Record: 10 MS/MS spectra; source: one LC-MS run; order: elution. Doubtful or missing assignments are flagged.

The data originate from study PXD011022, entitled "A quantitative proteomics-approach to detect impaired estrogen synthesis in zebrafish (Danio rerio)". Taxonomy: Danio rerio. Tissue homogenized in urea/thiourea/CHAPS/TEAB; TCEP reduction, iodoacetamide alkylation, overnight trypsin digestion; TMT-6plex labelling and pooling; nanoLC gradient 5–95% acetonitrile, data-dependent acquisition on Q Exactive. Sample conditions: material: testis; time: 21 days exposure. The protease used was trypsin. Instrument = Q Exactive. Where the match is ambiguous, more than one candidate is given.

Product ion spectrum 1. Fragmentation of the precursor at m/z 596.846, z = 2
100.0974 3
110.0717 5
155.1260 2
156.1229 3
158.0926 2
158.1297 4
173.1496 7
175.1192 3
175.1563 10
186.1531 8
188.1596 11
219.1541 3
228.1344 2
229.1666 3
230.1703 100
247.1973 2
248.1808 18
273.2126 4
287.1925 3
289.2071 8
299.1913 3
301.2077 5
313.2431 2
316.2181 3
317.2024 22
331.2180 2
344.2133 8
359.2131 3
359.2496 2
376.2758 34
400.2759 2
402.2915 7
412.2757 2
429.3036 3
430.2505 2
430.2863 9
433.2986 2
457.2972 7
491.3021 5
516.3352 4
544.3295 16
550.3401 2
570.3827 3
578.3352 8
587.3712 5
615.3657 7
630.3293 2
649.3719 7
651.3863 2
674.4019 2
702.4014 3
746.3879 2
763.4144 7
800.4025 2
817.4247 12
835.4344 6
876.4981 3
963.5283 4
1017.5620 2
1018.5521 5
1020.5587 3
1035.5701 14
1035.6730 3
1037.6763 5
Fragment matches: y1 +K[+229.1629] 376.2758, y2 +D 491.3021, y3 +S 578.3352, y4 +A 649.3719, y5 +N 763.4144, y6 +L 876.4981, b1 +[+229.1629]-S 317.2024, b2 +L 430.2863, b3 +N 544.3295, b4 +A 615.3657, b5 +S 702.4014, b6 +D 817.4247, y1-17 359.2496, y5-17 746.3879, b2-18 412.2757, b6-17 800.4025, a1 289.2071, a2 402.2915, a3 516.3352, a4 587.3712, a5 674.4019, tag ion 230.1703
Top hit: [+229.1629]-SLNASDK[+229.1629]
P(correct): 99%
Modifications: a TMT 6/10/11-plex tag on the N-terminus and a TMT 6/10/11-plex tag on K7
Formula: C45[13C]8H91N11[15N]2O17
Intensity explained: 60%
Source protein: High mobility group protein B2 (hmgb2b, Q66IB6)
Protein's organism: Danio rerio
Precursor neutral mass: 1191.677 Da

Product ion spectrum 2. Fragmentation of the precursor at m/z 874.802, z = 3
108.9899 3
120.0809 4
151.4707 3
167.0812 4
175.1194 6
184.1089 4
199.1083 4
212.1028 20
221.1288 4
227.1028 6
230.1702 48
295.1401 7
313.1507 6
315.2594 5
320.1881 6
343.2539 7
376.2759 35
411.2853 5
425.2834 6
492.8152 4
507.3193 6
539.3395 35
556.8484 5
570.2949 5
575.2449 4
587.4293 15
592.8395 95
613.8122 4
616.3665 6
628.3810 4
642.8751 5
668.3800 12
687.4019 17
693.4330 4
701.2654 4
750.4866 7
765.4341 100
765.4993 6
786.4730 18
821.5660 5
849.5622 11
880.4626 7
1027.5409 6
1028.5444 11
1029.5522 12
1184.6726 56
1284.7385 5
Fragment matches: y1 +K[+229.1629] 376.2759, y2 +Y 539.3395, y3 +E 668.3800, y4 +P 765.4341, y5 +D 880.4626, b1 +[+229.1629]-K[+229.1629] 587.4293, b2 +Y 750.4866, b3 +V 849.5622, b3(2+) 425.2834, b6 +YGD 1184.6726, b6(2+) 592.8395, a3 821.5660, internal PN-28 184.1089, internal PE-28 199.1083, internal PN 212.1028, internal PE 227.1028, internal PNT-18 295.1401, internal PNT 313.1507, internal PNTFD 575.2449, F immonium 120.0809, tag ion 230.1702
Top hit: [+229.1629]-K[+229.1629]YVYGDVPNTFDPEYK[+229.1629]
P(correct): 99%
Modifications: a TMT 6/10/11-plex tag on the N-terminus, a TMT 6/10/11-plex tag on K1 and a TMT 6/10/11-plex tag on K16
Formula: C115[13C]12H187N22[15N]3O34
Intensity explained: 75%
Source protein: Cytochrome c oxidase subunit 4 (cox4i1, Q6TNV0)
Protein's organism: Danio rerio
Precursor neutral mass: 2621.384 Da

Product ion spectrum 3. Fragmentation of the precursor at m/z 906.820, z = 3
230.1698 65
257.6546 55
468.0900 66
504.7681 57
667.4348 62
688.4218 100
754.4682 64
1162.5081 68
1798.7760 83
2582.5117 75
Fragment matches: y4 688.4218, b5 667.4348, b6 +S 754.4682, tag ion 230.1698
Top hit: [+229.1629]-GAPVISLGQC[+57.0215]QTQIGGSFPQSK[+229.1629]
P(correct): 60%
Precursor neutral mass: 2717.438 Da

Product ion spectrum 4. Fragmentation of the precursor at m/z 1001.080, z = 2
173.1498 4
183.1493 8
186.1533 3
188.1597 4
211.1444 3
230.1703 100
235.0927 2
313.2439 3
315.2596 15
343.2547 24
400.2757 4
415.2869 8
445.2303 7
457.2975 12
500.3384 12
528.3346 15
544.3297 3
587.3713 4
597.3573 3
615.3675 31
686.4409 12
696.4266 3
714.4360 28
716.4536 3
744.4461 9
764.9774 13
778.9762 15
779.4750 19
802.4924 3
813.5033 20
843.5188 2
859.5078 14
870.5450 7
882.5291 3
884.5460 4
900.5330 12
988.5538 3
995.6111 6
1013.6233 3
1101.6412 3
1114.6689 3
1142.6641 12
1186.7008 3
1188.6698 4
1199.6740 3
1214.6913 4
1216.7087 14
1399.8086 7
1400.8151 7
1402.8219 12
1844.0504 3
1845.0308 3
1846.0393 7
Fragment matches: y2 +TD 235.0927, y4 +PL 445.2303, y5 +K[+229.1629] 802.4924, y6 +G 859.5078, y7 +E 988.5538, y8 +L 1101.6412, y9 +S 1188.6698, b1 +[+229.1629]-L 343.2547, b2 +G 400.2757, b3 +G 457.2975, b4 +A 528.3346, b5 +S 615.3675, b6 +V 714.4360, b7 +V 813.5033, b8 +S 900.5330, b9 +L 1013.6233, b10 +E 1142.6641, b12(2+) +GK[+229.1629] 778.9762, b5-18 597.3573, b6-18 696.4266, b8-18 882.5291, b9-18 995.6111, a1 315.2596, a4 500.3384, a5 587.3713, a6 686.4409, a10 1114.6689, internal PL-28 183.1493, internal PL 211.1444, internal GK[+229.1629] 415.2869, internal EGK[+229.1629] 544.3297, tag ion 230.1703, b12(2+) isotope 779.4750
Top hit: [+229.1629]-LGGASVVSLEGK[+229.1629]PLTD
P(correct): 99%
Modifications: a TMT 6/10/11-plex tag on the N-terminus and a TMT 6/10/11-plex tag on K12
Formula: C83[13C]8H155N19[15N]2O28
Intensity explained: 78%
Source protein: Cofilin-1 (cfl1, Q6TH32)
Protein's organism: Danio rerio
Precursor neutral mass: 2000.145 Da

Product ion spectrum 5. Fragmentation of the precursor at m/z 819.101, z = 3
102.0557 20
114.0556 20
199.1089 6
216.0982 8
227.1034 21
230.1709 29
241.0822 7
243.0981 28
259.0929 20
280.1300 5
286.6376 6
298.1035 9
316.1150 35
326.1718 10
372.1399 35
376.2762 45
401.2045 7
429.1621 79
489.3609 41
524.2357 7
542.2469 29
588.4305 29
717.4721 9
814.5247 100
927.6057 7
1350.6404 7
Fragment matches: y1 +K[+229.1629] 376.2762, y2 +L 489.3609, y3 +V 588.4305, y4 +E 717.4721, y5 +P 814.5247, y6 +L 927.6057, b1 +[+42.0106]-A 114.0556, b2 +E 243.0981, b3 +E 372.1399, b4 +G 429.1621, b5 +I 542.2469, b5-18 524.2357, internal PE-28 199.1089, internal NT 216.0982, internal PE 227.1034, internal EE-18 241.0822, internal EE 259.0929, internal EEG-18 298.1035, internal EEG 316.1150, internal PEV 326.1718, E immonium 102.0557, tag ion 230.1709
Top hit: [+42.0106]-AEEGIAAGGVMDVNTALPEVLK[+229.1629]
P(correct): 99%
Modifications: acetylation on the N-terminus and a TMT 6/10/11-plex tag on K22
Formula: C104[13C]4H180N25[15N]O36S
Intensity explained: 96%
Source protein: 40S ribosomal protein S12 (rps12, Q6PC90)
Protein's organism: Danio rerio
Precursor neutral mass: 2454.281 Da

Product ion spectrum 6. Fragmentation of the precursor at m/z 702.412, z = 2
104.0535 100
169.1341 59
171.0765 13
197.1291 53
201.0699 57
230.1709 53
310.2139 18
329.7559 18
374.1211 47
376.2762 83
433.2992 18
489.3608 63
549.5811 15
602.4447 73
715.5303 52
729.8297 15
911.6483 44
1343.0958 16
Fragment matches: y1 +K[+229.1629] 376.2762, y2 +L 489.3608, y3 +L 602.4447, y4 +I 715.5303, y6 +PV 911.6483, b3-18 374.1211, internal PV-28 169.1341, internal PV 197.1291, internal PVI 310.2139, M immonium 104.0535, tag ion 230.1709
Top hit: [+42.0106]-MMSTPVILLK[+229.1629]
P(correct): 99%
Modifications: acetylation on the N-terminus and a TMT 6/10/11-plex tag on K10
Formula: C61[13C]4H115N12[15N]O16S2
Intensity explained: 81%
Source protein: T-complex protein 1 subunit eta (cct7, Q8JHG7)
Protein's organism: Danio rerio
Precursor neutral mass: 1402.809 Da

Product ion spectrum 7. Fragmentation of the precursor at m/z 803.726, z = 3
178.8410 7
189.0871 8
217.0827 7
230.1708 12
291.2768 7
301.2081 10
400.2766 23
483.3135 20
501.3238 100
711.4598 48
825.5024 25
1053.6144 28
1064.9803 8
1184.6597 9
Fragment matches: b1 +[+229.1629]-A 301.2081, b2 +V 400.2766, b3 +T 501.3238, b5 +PL 711.4598, b6 +N 825.5024, b8 +LD 1053.6144, b9 +M 1184.6597, y2-18 189.0871, b3-18 483.3135, internal ES 217.0827, tag ion 230.1708
Top hit: [+229.1629]-AVTPLNLDMVEESVQTMDTS
P(correct): 90%
Modifications: a TMT 6/10/11-plex tag on the N-terminus
Formula: C98[13C]4H170N23[15N]O38S2
Intensity explained: 93%
Source protein: Proteasome subunit beta (psmb7, A0A8M9PQK9)
Protein's organism: Danio rerio
Precursor neutral mass: 2408.156 Da

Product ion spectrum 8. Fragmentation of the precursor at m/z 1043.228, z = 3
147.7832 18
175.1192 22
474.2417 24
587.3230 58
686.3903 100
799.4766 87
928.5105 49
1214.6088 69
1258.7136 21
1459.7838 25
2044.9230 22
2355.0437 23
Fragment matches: y1 +R 175.1192, y12 1258.7136, y14 +SN 1459.7838, b2 +[+229.1629]-DE 474.2417, b3 +L 587.3230, b4 +V 686.3903, b5 +L 799.4766, b6 +E 928.5105, b9 +GND 1214.6088
Top hit: [+229.1629]-DELVLEGNDIELVSNSAALIQQATTVR
P(correct): 90%
Modifications: a TMT 6/10/11-plex tag on the N-terminus
Formula: C131[13C]4H228N35[15N]O48
Intensity explained: 88%
Source protein: Large ribosomal subunit protein uL6 (rpl9, Q6DRM3)
Protein's organism: Danio rerio
Precursor neutral mass: 3126.662 Da

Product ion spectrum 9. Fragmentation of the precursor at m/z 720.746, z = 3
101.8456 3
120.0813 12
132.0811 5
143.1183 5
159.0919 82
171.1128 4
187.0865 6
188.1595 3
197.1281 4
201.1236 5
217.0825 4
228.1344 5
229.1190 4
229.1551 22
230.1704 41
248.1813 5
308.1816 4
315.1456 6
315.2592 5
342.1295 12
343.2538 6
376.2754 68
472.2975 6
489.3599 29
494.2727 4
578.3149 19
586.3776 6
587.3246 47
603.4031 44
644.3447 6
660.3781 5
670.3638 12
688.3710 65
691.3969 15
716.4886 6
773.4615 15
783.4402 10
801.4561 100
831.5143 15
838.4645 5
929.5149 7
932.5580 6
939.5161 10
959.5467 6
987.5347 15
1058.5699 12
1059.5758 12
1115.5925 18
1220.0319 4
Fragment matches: y1 +K[+229.1629] 376.2754, y2 +I 489.3599, y3 +N 603.4031, y4 +L 716.4886, y5 +D 831.5143, y6 +T 932.5580, b1 +[+229.1629]-L 343.2538, b2 +E 472.2975, b3 +D 587.3246, b4 +T 688.3710, b5 +L 801.4561, b6 +W 987.5347, b7 +A 1058.5699, b8 +G 1115.5925, y3-17 586.3776, b4-18 670.3638, b5-18 783.4402, a1 315.2592, a4 660.3781, a5 773.4615, a6 959.5467, internal GL-28 143.1183, internal GL 171.1128, internal DL-28 201.1236, internal DT 217.0825, internal LN 228.1344, internal DL 229.1190, internal WAG 315.1456, W immonium 159.0919, tag ion 230.1704, b7 isotope 1059.5758
Top hit: [+229.1629]-LEDTLWAGLTDLNIK[+229.1629]
P(correct): 99%
Modifications: a TMT 6/10/11-plex tag on the N-terminus and a TMT 6/10/11-plex tag on K15
Formula: C93[13C]8H164N20[15N]2O29
Intensity explained: 82%
Source protein: 3-ketoacyl-CoA thiolase, mitochondrial (acaa2, Q7ZVG1)
Protein's organism: Danio rerio
Precursor neutral mass: 2159.216 Da

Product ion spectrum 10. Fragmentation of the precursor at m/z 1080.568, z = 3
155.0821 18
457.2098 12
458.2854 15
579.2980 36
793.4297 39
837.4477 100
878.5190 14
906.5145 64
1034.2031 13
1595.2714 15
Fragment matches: y5 837.4477, b3 +[+229.1629]-FSD 579.2980, b5 +LT 793.4297, b6 +I 906.5145, a6 878.5190, internal PG 155.0821
Top hit: [+229.1629]-FSDLTIPEFTLPGVPTEVMVPC[+57.0215]FGK[+229.1629]
P(correct): 60%
Precursor neutral mass: 3238.682 Da